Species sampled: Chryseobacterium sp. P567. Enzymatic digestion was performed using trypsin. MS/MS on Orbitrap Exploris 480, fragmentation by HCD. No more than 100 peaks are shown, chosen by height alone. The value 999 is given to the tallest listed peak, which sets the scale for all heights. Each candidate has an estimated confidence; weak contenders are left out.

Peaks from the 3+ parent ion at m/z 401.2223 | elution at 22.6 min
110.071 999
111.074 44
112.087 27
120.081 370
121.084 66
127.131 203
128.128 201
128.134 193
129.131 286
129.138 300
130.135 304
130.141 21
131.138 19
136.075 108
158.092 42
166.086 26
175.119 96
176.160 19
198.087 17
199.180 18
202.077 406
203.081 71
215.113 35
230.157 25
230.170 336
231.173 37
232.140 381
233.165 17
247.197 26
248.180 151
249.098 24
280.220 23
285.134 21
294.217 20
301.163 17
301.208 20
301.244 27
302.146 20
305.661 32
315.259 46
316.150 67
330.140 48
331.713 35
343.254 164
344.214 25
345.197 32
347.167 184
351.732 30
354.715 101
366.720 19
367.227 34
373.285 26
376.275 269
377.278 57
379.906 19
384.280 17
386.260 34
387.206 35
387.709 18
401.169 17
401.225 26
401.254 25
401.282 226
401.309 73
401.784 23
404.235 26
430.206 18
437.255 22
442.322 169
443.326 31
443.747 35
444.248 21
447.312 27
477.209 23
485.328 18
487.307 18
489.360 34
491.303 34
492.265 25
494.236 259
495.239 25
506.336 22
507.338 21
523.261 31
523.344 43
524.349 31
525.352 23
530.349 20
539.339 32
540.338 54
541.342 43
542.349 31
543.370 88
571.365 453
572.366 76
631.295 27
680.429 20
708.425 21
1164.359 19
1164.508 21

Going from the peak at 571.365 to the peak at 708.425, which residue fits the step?
They sit 137.060 apart, and that matches histidine (H) (residue mass 137.059).

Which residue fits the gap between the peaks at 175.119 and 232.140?
Taking the difference yields 57.021, in agreement with glycine (G), residue mass 57.021.

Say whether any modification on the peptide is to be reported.
The answer is yes: a TMT 6/10/11-plex tag on the N-terminus and deamidation on N6.

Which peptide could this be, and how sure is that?
(tmt)-LVEHFN(deam)GR
Chance of being right: 99%

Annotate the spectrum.
y1 175.119
y2 232.140
y3 347.167
y4 494.236
y5 631.295
y5++ 316.150
y7++ 430.206
b1 343.254
b2 442.322
b3 571.365
b4 708.425
b4++ 354.715
y1-NH3 158.092
y2-NH3 215.113
y3-NH3 330.140
y4-NH3 477.209
a1 315.259
a3 543.370
a4 680.429
p+++ 401.225
internal HF 285.134
imm H 110.071
imm R-NH3 112.087
imm F 120.081
intact tag 230.170
reporter 127.131
reporter 128.128
reporter 128.134
reporter 129.131
reporter 129.138
reporter 130.135
reporter 130.141
reporter 131.138
imm H isotope 111.074
imm F isotope 121.084
intact tag isotope 231.173
b2 isotope 443.326
y4 isotope 495.239
b3 isotope 572.366

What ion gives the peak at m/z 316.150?
The annotation at m/z 316.150 is y5++, which stands for the last 5 residues (HFNGR), charge 2+.

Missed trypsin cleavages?
No missed cleavages.

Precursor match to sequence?
The theoretical value, m/z 401.2224, yields a relative error of -0.3 ppm.